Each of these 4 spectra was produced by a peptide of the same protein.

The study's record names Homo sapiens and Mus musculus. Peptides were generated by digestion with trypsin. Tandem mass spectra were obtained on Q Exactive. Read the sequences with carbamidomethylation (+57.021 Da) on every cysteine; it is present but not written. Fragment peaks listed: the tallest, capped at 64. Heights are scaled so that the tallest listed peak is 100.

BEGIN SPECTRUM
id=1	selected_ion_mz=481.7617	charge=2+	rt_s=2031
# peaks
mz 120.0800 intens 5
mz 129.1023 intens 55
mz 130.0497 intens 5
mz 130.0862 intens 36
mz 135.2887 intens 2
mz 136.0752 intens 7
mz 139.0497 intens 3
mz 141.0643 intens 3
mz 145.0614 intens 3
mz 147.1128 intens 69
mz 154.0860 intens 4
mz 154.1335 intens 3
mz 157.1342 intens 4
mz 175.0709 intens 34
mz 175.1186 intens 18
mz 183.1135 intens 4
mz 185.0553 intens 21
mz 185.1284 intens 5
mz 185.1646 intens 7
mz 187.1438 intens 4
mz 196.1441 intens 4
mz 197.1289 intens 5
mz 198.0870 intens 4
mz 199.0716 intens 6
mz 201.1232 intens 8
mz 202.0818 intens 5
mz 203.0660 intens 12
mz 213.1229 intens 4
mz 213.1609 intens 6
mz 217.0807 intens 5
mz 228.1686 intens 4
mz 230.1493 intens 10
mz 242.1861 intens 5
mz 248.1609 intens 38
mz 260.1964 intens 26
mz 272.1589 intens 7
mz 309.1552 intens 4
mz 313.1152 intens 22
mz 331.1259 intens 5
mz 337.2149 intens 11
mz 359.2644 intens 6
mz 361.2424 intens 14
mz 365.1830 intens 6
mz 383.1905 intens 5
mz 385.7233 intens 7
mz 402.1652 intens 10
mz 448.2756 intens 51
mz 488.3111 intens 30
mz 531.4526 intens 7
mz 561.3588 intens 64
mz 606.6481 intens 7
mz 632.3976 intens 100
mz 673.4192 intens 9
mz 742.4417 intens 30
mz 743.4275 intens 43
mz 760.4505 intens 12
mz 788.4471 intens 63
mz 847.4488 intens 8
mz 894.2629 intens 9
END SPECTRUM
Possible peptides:
* DSQALSLTK (confidence 0.99)
Peak annotations: 147.1128 = y1; 248.1609 = y2; 361.2424 = y3; 448.2756 = y4; 561.3588 = y5; 632.3976 = y6; 760.4505 = y7; 203.0660 = b2; 331.1259 = b3; 402.1652 = b4; 129.1023 = y1-H2O; 130.0862 = y1-NH3; 230.1493 = y2-H2O; 742.4417 = y7-H2O; 743.4275 = y7-NH3; 185.0553 = b2-H2O; 313.1152 = b3-H2O; 175.0709 = a2; 157.1342 = AL-CO internal; 183.1135 = LS-H2O internal; 185.1284 = AL internal; 201.1232 = LS internal; 272.1589 = ALS internal

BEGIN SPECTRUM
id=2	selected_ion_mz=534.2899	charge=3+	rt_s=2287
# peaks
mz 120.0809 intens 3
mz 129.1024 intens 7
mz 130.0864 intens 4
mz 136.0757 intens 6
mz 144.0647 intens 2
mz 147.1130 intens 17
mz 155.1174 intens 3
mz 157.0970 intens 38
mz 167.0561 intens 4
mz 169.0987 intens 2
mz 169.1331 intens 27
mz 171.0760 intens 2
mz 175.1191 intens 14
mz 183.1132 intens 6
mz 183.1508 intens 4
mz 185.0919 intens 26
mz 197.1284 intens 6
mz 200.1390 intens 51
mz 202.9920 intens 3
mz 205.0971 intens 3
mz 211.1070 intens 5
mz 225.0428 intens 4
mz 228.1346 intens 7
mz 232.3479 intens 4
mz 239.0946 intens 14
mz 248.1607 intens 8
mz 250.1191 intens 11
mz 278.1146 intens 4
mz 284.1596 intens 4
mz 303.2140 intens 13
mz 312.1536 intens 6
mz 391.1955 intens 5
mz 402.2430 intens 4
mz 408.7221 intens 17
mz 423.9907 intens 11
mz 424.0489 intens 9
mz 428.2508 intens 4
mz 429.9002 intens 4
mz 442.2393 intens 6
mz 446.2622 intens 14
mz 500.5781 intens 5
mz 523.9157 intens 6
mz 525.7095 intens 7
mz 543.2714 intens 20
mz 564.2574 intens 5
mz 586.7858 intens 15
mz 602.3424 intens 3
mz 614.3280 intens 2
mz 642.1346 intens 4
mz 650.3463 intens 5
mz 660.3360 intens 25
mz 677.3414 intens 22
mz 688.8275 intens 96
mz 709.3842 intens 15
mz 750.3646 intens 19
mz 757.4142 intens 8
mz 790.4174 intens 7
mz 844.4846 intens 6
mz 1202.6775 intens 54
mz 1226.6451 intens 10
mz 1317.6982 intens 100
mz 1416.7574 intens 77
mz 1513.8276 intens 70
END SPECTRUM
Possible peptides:
* SPVDSGTILREPTTK (confidence 0.99)
Peak annotations: 147.1130 = y1; 248.1607 = y2; 446.2622 = y4; 844.4846 = y7; 1202.6775 = y11; 1317.6982 = y12; 1416.7574 = y13; 1513.8276 = y14; 757.4142 = y14^2; 185.0919 = b2; 284.1596 = b3; 677.3414 = b13^2; 129.1024 = y1-H2O; 130.0864 = y1-NH3; 428.2508 = y4-H2O; 650.3463 = y12-H2O^2; 157.0970 = a2; 169.1331 = PV-CO internal; 197.1284 = PV internal; 312.1536 = PVD internal

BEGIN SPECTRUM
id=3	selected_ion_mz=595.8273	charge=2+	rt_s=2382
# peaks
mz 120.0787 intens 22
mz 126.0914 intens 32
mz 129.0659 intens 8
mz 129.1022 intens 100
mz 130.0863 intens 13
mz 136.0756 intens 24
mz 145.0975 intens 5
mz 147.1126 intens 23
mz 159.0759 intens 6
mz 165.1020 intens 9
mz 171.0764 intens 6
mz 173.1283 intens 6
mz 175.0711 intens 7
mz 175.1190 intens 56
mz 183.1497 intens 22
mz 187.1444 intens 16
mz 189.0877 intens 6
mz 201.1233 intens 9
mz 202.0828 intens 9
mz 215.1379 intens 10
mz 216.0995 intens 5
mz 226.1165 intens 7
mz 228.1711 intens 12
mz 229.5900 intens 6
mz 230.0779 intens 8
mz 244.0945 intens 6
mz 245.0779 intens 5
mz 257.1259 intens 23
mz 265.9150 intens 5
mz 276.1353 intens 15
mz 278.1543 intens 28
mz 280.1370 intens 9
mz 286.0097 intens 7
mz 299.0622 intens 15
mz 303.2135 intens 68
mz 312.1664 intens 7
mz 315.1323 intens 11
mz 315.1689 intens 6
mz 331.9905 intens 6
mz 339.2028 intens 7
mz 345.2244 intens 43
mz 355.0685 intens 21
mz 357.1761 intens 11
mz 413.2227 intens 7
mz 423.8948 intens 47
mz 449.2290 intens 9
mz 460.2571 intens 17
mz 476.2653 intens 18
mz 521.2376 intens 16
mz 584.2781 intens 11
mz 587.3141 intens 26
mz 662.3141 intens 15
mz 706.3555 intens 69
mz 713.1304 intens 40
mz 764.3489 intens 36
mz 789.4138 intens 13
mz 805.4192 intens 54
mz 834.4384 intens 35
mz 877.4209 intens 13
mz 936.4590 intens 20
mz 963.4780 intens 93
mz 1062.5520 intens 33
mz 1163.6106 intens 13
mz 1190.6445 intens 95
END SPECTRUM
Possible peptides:
* KVESLLNEMK (confidence 0.99)
Peak annotations: 147.1126 = y1; 278.1543 = y2; 521.2376 = y4; 834.4384 = y7; 963.4780 = y8; 1062.5520 = y9; 228.1711 = b2; 129.1022 = y1-H2O; 130.0863 = y1-NH3; 339.2028 = b3-H2O; 587.3141 = precursor-NH3^2; 1190.6445 = precursor; 357.1761 = LNE internal

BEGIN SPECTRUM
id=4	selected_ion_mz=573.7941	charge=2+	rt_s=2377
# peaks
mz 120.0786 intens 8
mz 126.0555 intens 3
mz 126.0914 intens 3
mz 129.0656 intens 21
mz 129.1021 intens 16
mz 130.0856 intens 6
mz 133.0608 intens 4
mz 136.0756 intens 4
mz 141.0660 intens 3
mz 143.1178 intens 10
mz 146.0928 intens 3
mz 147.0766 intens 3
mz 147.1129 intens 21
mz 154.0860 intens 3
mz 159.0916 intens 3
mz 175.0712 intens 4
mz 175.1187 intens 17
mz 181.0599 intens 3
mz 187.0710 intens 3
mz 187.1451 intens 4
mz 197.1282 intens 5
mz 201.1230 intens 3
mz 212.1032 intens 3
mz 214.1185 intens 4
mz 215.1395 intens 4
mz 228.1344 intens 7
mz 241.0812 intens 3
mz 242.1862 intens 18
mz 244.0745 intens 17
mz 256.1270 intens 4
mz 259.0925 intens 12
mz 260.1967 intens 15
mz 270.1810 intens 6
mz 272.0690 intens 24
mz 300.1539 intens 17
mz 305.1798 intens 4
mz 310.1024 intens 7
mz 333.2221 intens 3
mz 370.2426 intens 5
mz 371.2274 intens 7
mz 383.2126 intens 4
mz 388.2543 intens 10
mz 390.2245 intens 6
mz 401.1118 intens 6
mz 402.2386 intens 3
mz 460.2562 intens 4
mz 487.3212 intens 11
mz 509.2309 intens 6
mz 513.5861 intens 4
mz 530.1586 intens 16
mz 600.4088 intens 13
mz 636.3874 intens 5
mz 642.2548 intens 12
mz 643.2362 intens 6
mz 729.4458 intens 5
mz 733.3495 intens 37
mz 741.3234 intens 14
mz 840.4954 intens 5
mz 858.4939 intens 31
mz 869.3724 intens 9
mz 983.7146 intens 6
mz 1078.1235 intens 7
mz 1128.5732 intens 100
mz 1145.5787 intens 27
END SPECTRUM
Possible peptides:
* QCEELVQIK (confidence 0.99)
Peak annotations: 147.1129 = y1; 260.1967 = y2; 388.2543 = y3; 487.3212 = y4; 600.4088 = y5; 729.4458 = y6; 858.4939 = y7; 129.1021 = y1-H2O; 130.0856 = y1-NH3; 242.1862 = y2-H2O; 370.2426 = y3-H2O; 371.2274 = y3-NH3; 272.0690 = b2-NH3; 401.1118 = b3-NH3; 530.1586 = b4-NH3; 642.2548 = b5-H2O; 643.2362 = b5-NH3; 741.3234 = b6-H2O; 869.3724 = b7-H2O

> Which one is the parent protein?
Centromere protein F (CENPF, P49454, Homo sapiens).